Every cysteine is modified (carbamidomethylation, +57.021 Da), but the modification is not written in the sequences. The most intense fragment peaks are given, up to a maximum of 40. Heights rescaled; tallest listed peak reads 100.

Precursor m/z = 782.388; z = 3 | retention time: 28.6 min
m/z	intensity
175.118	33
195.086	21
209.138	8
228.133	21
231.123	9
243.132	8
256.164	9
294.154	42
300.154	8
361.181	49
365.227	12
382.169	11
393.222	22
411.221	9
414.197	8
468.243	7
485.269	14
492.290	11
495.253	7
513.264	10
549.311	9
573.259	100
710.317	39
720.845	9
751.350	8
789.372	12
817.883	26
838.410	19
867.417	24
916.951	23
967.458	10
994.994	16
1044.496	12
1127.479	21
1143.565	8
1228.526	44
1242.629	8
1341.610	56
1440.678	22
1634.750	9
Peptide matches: {"GGLEGVVVGHVLTCEKHPDADR": "99%"}
Formula: C99H161N31O33S; Monoisotopic mass: 2344.1594 Da; Explained intensity: 86%; Bonds covered: 17 of 21; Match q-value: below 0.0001; Order not fixed by the main ion series: G1-L3, P18-D19, A20-D21
Peak assignments: {"573.259": "y5", "1341.610": "y11", "361.181": "y3", "1228.526": "y10", "294.154": "int. VGH", "710.317": "y6", "175.118": "y1", "817.883": "y14^2", "867.417": "y15^2", "916.951": "y16^2", "393.222": "int. VVGH", "1440.678": "y12", "228.133": "b3", "1127.479": "y9", "195.086": "int. GH", "838.410": "y7", "994.994": "y18^2", "485.269": "a6", "789.372": "y13^2", "967.458": "y8", "513.264": "b6", "720.845": "y12^2", "1634.750": "y14", "256.164": "int. GVV", "414.197": "b5", "243.132": "int. LE", "300.154": "int. GLE", "495.253": "b6-H2O"}

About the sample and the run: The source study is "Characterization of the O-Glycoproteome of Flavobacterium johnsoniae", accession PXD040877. Sample organism: Flavobacterium johnsoniae UW101. Recorded for this sample: strain: UW101; material: soluble fraction; extract: SDS-PAGE gel bands, trypsin digest. Cleavage enzyme: trypsin. Source instrument: Orbitrap Fusion Lumos.